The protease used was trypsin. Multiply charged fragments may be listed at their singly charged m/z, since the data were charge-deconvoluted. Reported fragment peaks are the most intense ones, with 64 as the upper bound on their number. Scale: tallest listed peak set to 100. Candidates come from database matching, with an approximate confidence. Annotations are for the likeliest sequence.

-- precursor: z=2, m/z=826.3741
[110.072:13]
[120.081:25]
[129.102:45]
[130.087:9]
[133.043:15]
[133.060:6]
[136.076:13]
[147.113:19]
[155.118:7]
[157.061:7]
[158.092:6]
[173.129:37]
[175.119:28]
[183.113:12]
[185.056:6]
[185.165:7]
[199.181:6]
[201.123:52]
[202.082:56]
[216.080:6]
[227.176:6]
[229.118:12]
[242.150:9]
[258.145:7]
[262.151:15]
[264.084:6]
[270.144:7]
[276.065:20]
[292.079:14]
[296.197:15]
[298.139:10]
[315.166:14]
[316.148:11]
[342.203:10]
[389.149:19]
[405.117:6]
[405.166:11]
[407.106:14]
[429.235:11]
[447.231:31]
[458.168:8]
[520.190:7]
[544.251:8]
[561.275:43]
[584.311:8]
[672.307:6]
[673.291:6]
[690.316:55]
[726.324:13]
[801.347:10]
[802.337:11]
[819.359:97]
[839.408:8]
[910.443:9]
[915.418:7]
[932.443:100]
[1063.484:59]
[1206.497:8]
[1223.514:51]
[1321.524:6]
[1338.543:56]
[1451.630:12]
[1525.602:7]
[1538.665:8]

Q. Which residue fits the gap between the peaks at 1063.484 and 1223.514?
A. gap=160.030; residue=cysteine (C) with carbamidomethylation; residue mass=160.031

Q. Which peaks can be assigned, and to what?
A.
y1 +R	175.119
y2 +S	262.151
y4 +GQ	447.231
y5 +N	561.275
y6 +E	690.316
y7 +E	819.359
y8 +L	932.443
y9 +M	1063.484
y10 +C(cam)	1223.514
y11 +D	1338.543
y12 +L	1451.630
y12++	726.324
y13 +S	1538.665
b2 +LS	201.123
b4 +LD	429.235
y1-NH3	158.092
y5-NH3	544.251
y6-H2O	672.307
y6-NH3	673.291
y7-H2O	801.347
y7-NH3	802.337
y8-NH3	915.418
y10-NH3	1206.497
y11-NH3	1321.524
b2-H2O	183.113
b3-H2O	296.197
a2	173.129
int(LD)	229.118
int(C(cam)M-CO)	264.084
int(DC(cam))	276.065
int(C(cam)M)	292.079
int(LDC(cam))	389.149
int(C(cam)ML)	405.166
int(DC(cam)M)	407.106
int(LDC(cam)M)	520.190
immonium C(cam)	133.043

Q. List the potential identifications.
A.
1) LSLDC(cam)MLEENGQSR 99%

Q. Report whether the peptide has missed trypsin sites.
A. There are none.